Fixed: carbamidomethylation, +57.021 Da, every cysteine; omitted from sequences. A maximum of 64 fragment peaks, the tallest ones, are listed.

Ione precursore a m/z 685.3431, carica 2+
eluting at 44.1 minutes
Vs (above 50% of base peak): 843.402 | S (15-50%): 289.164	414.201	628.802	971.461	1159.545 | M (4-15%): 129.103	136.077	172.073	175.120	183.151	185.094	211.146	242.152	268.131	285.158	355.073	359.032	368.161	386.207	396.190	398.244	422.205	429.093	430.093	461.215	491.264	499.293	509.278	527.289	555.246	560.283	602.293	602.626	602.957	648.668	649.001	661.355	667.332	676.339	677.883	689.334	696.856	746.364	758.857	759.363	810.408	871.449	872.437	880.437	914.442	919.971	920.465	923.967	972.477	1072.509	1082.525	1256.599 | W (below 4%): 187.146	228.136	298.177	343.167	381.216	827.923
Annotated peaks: 843.40 is y8; 289.16 is y2; 628.80 is y13^2; 1159.55 is y12; 971.46 is y10; 414.20 is internal PSTGA; 1072.51 is y11; 499.29 is a6; 422.21 is y8^2; 527.29 is b6; 175.12 is y1; 211.15 is b2; 914.44 is y9; 183.15 is a2; 461.22 is y4; 1256.60 is y13; 560.28 is y5; 185.09 is internal PS; 810.41 is b9; 676.34 is precursor-H2O^2; 509.28 is b6-H2O; 555.25 is internal PGEVGD; 689.33 is y6; 343.17 is internal PSTG; 298.18 is b3; 381.22 is b4-H2O
Best match: LPSTGAPGEVGDNR (confidence 99%)
PTMs: none | Theoretical neutral mass: 1368.6634 Da | Bonds covered: 11 of 13 | Protein: Fibroleukin (FGL2, Q14314) | Organism: Homo sapiens | Precursor neutral mass: 1368.672 Da

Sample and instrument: organism=Homo sapiens. The method of fragmentation was HCD.